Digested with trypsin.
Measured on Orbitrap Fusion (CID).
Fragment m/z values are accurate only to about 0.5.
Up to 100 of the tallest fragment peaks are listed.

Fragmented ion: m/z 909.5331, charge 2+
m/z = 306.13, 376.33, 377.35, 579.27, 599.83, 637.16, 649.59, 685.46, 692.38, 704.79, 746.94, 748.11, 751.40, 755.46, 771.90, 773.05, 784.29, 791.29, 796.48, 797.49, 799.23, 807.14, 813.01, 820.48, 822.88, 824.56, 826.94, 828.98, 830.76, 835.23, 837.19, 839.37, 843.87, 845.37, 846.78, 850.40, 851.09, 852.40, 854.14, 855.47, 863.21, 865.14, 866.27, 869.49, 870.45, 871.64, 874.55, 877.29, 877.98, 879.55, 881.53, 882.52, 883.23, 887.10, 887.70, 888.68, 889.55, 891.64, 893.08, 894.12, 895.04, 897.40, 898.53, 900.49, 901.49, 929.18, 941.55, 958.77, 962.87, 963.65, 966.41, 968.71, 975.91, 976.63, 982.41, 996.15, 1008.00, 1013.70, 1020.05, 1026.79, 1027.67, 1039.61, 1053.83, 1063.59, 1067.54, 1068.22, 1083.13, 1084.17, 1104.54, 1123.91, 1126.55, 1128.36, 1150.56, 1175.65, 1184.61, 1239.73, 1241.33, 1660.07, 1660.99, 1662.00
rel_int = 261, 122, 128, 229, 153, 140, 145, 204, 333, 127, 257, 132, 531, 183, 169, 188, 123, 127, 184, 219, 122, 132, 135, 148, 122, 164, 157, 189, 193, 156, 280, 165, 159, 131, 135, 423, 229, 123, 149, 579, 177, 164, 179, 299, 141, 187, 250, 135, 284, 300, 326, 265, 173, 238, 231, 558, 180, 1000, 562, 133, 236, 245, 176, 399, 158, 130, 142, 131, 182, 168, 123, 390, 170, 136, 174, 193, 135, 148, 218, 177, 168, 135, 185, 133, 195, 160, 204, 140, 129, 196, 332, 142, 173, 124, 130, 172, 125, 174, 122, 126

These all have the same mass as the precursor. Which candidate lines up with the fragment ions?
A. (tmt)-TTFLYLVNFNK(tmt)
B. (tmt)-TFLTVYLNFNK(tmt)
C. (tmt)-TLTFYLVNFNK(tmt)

Candidate A. Counting the matched b and y ions gives 12 for A, 8 for B and 10 for C.

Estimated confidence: 99%
Explained peaks:
y1	376.33
y4	751.40
y5	850.40
y7	1126.55
y8	1239.73
b3	579.27
b4	692.38
b5	855.47
b6	968.71
b7	1067.54
a7	1039.61
prec-H2O++	900.49